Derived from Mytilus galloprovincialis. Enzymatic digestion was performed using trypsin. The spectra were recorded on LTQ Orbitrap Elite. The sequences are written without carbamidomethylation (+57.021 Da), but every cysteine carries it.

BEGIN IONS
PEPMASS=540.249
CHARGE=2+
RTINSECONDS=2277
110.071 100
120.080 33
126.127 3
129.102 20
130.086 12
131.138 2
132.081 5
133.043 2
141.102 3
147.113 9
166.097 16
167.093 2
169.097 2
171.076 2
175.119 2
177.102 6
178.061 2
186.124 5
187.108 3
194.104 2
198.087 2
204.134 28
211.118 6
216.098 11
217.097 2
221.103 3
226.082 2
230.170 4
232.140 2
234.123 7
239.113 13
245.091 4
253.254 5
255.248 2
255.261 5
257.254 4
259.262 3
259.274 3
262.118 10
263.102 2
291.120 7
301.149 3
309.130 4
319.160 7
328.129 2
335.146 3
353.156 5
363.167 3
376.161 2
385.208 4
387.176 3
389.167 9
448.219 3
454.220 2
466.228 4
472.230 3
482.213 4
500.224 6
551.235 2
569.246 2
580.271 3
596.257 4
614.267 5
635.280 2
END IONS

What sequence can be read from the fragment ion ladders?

The precursor is at m/z 540.249, its charge is 2+, and its neutral mass is 1078.483 Da.

We read the y series from the C-terminus, starting from water plus a proton (19.018):
y1 147.113: +128.095 = K
y2 204.134: +57.021 = G
y3 319.160: +115.026 = D
y4 466.228: +147.068 = F
y5 580.271: +114.043 = N
Step from the last y ion to MH+: 499.22 = residues left unassigned

b series, reading in from the N-terminus, initial value a proton (1.007):
b2 239.113: +238.106 = possibly H + T
b3 353.156: +114.043 = N
b4 500.224: +147.068 = F
b5 614.267: +114.043 = N

So far the sequence reads (238.106 Da)NFNFDGK, with masses in place of the unread parts.

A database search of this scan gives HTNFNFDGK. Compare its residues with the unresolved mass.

HT accounts for the 238.106 gap (calc. 238.107).
Calculated mass 1078.483 Da; observed 1078.483 Da.

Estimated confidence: firm, 99%
Annotated peaks: {"110.071": "Imm-H", "120.080": "Imm-F", "204.134": "y_2", "129.102": "y_1-H2O", "239.113": "b_2", "130.086": "y_1-NH3", "216.098": "int TN", "262.118": "int NF", "147.113": "y_1", "234.123": "int NF-CO", "319.160": "y_3", "211.118": "a_2", "500.224": "b_4", "353.156": "b_3", "186.124": "y_2-H2O", "614.267": "b_5", "466.228": "y_4", "482.213": "b_4-H2O", "596.257": "b_5-H2O", "221.103": "b_2-H2O", "472.230": "a_4", "448.219": "y_4-H2O", "335.146": "b_3-H2O", "187.108": "y_2-NH3", "580.271": "y_5", "363.167": "int TNF", "301.149": "y_3-H2O", "198.087": "int TN-H2O", "376.161": "int NFN", "263.102": "int FD"}